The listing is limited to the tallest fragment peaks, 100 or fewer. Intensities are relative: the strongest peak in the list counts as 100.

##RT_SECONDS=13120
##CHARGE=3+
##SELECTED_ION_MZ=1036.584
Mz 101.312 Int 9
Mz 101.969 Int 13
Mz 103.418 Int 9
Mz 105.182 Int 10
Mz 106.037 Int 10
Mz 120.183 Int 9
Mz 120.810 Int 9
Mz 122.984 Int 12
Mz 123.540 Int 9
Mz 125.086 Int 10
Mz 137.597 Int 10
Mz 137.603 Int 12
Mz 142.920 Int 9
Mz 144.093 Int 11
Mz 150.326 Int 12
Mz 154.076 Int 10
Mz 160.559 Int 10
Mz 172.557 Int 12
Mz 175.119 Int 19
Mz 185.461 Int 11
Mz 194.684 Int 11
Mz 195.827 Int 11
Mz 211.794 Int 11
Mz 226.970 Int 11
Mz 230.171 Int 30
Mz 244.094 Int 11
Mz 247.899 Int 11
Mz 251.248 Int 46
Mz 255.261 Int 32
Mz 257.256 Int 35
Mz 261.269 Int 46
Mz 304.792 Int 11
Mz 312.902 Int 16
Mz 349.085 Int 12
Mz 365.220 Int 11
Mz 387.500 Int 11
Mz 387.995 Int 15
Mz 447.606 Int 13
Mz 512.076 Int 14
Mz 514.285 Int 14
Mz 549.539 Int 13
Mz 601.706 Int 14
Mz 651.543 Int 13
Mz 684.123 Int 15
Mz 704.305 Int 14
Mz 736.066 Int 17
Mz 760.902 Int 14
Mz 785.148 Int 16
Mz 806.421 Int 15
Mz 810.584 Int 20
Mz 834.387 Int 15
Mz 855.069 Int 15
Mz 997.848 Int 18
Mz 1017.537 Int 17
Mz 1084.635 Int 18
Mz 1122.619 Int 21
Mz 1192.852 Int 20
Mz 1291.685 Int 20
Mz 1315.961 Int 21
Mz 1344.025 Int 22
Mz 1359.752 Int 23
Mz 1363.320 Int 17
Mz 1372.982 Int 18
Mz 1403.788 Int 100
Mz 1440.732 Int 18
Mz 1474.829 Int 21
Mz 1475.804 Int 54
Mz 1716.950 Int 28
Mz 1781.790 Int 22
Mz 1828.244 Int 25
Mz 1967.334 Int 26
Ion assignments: y1 at 175.119, tag ion at 230.171, b5 at 806.421, y9 at 1122.619, y12 at 1403.788, y13 at 1474.829, y15 at 1716.950
Best hit: [TMT6plex]-ISNFDDLK[TMT6plex]ELAPIATLQTVYLER
Confidence in the match: highly likely
Could also be: none
Modifications: a TMT 6/10/11-plex tag on the N-terminus and a TMT 6/10/11-plex tag on K8
Calculated mass: 3106.7320 Da
Backbone bonds with an ion: 6 of 22
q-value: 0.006
Protein: Protein phosphatase 1 regulatory subunit 7 (MGAL_10B039759, A0A8B6H4S7)
Measured neutral mass: 3106.730 Da
Residues whose order the peaks leave open: I1-D5, D6-K8, E9-L10, P12-A14, T15-E22

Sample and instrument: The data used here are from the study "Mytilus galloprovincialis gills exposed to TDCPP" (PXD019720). Organism: Mytilus galloprovincialis. Proteolytic enzyme: trypsin. Instrument of acquisition: LTQ Orbitrap Elite.